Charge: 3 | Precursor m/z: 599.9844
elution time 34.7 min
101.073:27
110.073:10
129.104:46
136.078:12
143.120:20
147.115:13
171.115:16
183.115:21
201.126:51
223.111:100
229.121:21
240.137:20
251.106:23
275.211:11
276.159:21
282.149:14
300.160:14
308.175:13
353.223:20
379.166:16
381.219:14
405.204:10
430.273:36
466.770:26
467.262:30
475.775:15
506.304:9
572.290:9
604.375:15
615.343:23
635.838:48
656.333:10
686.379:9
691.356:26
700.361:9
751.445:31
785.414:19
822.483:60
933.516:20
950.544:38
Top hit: EVAVEPEKTEAPIEKE (almost certain)
Modified residues: none
Formula: C78H128N18O30
Precursor error: +15.0 ppm
Matched intensity: 32%
Marked peaks:
101.073:27 (unknown)
110.073:10 (unknown)
129.104:46 (unknown)
136.078:12 (unknown)
143.120:20 (unknown)
147.115:13 (unknown)
171.115:16 (unknown)
183.115:21 (unknown)
201.126:51 (a2)
223.111:100 (unknown)
229.121:21 (b2)
240.137:20 (unknown)
251.106:23 (unknown)
275.211:11 (unknown)
276.159:21 (y2)
282.149:14 (b3-H2O)
300.160:14 (b3)
308.175:13 (y5^2)
353.223:20 (unknown)
379.166:16 (unknown)
381.219:14 (b4-H2O)
405.204:10 (y3)
430.273:36 (unknown)
466.770:26 (unknown)
467.262:30 (unknown)
475.775:15 (unknown)
506.304:9 (unknown)
572.290:9 (unknown)
604.375:15 (unknown)
615.343:23 (y5)
635.838:48 (y11^2)
656.333:10 (internal PEKTEA)
686.379:9 (y6)
691.356:26 (y12-H2O^2)
700.361:9 (y12^2)
751.445:31 (unknown)
785.414:19 (y14^2)
822.483:60 (unknown)
933.516:20 (unknown)
950.544:38 (unknown)
Probably mixed in: SYQAFSEIKK [z=2] - 147.12 -> y1, 251.11 -> b2, 275.21 -> y2, 379.17 -> b3, 604.38 -> y5, 751.45 -> y6, 822.48 -> y7, 950.54 -> y8

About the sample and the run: Experimental condition: material: bacterial cells; medium: meat simulation medium; time: exponential growth phase. The digestion used trypsin. Mass spectrometer: Q Exactive HF-X. Fragmentation method: HCD.